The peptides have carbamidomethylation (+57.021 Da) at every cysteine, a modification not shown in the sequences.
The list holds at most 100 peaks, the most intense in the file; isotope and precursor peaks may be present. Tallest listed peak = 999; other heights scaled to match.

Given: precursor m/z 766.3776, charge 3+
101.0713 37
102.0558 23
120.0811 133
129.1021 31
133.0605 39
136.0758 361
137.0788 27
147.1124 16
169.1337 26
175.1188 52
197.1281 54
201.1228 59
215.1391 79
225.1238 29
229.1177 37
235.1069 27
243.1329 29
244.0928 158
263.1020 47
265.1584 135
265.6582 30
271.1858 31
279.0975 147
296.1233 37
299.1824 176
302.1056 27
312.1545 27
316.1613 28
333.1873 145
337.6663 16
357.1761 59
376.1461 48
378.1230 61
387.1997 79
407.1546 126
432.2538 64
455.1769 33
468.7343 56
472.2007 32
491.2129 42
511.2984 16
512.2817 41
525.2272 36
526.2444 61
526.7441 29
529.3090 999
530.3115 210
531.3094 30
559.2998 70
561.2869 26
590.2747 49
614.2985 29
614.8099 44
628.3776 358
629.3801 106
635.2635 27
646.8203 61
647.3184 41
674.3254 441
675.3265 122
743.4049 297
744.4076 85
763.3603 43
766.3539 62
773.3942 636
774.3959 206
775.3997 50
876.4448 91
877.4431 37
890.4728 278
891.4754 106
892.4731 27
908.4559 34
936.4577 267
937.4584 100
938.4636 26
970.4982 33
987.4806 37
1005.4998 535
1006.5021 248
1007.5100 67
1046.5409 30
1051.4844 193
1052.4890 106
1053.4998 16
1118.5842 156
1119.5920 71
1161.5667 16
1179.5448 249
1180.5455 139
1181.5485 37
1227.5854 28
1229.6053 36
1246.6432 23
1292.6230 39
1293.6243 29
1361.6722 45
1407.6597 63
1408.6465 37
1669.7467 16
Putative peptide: RAAPYDVYDQLDFDVPVGTR (confidence 0.99)
Chemical formula: C103H153N27O33
Mass error: -0.6 ppm
Explained intensity: 90%
Cleavages seen: 15 of 19
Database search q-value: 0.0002
Neutral mass: 2296.111 Da
Order not fixed by the main ion series: R1-A3, P4-Y5, G18-T19
Peak labels: y1 = 175.1188, y3 = 333.1873, y4 = 432.2538, y5 = 529.3090, y5++ = 265.1584, y6 = 628.3776, y7 = 743.4049, y8 = 890.4728, y9 = 1005.4998, y10 = 1118.5842, y11 = 1246.6432, y12 = 1361.6722, b3 = 299.1824, b5 = 559.2998, b6 = 674.3254, b6++ = 337.6663, b7 = 773.3942, b7++ = 387.1997, b8 = 936.4577, b8++ = 468.7343, b9 = 1051.4844, b9++ = 526.2444, b10 = 1179.5448, b10++ = 590.2747, b11 = 1292.6230, b11++ = 646.8203, b12 = 1407.6597, b14 = 1669.7467, y3-NH3 = 316.1613, y5-H2O = 511.2984, y5-NH3 = 512.2817, y9-H2O = 987.4806, y11-NH3 = 1229.6053, a3 = 271.1858, a8 = 908.4559, internal VP-CO = 169.1337, internal VP = 197.1281, internal LD-CO = 201.1228, internal LD = 229.1177, internal DF-CO = 235.1069, internal DQ = 244.0928, internal DF = 263.1020, internal YD = 279.0975, internal DVP = 312.1545, internal DQL = 357.1761, internal YDQ = 407.1546, internal DQLD = 472.2007, internal LDFD = 491.2129, Imm-Q = 101.0713, Imm-F = 120.0811, Imm-Y = 136.0758, Imm-Y isotope = 137.0788, y5++ isotope = 265.6582, b9++ isotope = 526.7441, y5 isotope = 530.3115, y6 isotope = 629.3801, b11++ isotope = 647.3184, b6 isotope = 675.3265, y7 isotope = 744.4076, b7 isotope = 774.3959, b7 2nd isotope = 775.3997, y8 isotope = 891.4754, y8 2nd isotope = 892.4731, b8 isotope = 937.4584, b8 2nd isotope = 938.4636, y9 isotope = 1006.5021, y9 2nd isotope = 1007.5100, b9 isotope = 1052.4890, b9 2nd isotope = 1053.4998, y10 isotope = 1119.5920, b10 isotope = 1180.5455, b10 2nd isotope = 1181.5485, b11 isotope = 1293.6243

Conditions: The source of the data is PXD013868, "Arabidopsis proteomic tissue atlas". Biological source: Arabidopsis thaliana. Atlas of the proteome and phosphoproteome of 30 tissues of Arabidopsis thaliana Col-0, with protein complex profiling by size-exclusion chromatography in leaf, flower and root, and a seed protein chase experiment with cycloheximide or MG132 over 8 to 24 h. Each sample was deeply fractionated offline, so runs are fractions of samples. The sample: strain: Columbia-0; genotype: wild type. Protease: trypsin. The instrument in this experiment was Q Exactive HF; ions were fragmented by HCD.